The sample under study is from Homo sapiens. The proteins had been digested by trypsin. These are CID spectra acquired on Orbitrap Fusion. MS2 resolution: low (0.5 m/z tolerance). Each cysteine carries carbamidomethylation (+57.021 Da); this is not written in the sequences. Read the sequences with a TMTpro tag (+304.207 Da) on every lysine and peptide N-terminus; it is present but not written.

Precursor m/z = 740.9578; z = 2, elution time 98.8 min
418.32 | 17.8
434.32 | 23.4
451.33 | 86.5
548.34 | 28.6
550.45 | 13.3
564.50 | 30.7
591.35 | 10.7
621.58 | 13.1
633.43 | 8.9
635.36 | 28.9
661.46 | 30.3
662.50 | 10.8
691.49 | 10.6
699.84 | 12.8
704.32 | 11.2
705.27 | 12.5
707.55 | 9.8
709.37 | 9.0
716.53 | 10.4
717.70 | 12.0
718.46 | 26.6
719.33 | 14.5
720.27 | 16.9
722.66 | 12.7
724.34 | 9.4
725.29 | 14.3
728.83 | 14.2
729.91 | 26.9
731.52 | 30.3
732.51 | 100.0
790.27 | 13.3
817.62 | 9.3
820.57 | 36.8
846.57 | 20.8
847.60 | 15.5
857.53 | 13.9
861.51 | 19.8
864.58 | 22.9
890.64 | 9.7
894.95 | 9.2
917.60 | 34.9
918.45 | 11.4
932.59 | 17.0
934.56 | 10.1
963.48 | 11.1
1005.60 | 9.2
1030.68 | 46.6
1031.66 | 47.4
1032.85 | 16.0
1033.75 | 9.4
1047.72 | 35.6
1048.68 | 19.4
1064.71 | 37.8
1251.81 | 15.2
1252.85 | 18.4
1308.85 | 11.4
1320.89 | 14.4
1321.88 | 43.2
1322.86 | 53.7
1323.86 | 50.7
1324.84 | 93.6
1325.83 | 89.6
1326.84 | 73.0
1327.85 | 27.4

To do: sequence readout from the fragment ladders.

The 2+ precursor at m/z 740.9578 corresponds to a neutral mass of 1479.901 Da.

With water plus a proton (19.018) as the starting point, the y ladder from the C-terminus reads:
y1 451.33: +432.31 = K(+304.21)
y2 564.50: +113.17 = L/I
y3 635.36: +70.86 = A
y5 820.57: +185.21 = maybe A + N, or G + Q; order not shown
y7 1047.72: +227.15 = maybe A + R, or L/I + N, or Q + V; order not shown
Step from the final y ion to the whole peptide (MH+): 433.19 = E with the terminal +304.21

b series, N-terminal end first, starting from the mass of a proton (1.007):
b1 434.32: +433.31 = E with the terminal +304.21
b2 548.34: +114.02 = N
b3 661.46: +113.12 = L/I
b4 718.46: +57.00 = G
b5 846.57: +128.11 = Q
b6 917.60: +71.03 = A
b7 1030.68: +113.08 = L/I
Taking water and the last b ion from MH+ leaves 432.22 = K(+304.21)

ENLGQALK is the matched peptide, and its calculated mass is 1479.891 Da. The masses do not tell L from I, so that choice is not read from the ladders.

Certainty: confident, 99%
Annotated peaks: [(451.33, "y1"), (564.50, "y2"), (635.36, "y3"), (820.57, "y5"), (1047.72, "y7"), (434.32, "b1"), (548.34, "b2"), (661.46, "b3"), (718.46, "b4"), (846.57, "b5"), (917.60, "b6"), (1030.68, "b7"), (633.43, "a3"), (731.52, "parent-H2O++"), (662.50, "b3 iso1"), (719.33, "b4 iso1"), (918.45, "b6 iso1"), (1048.68, "y7 iso1")]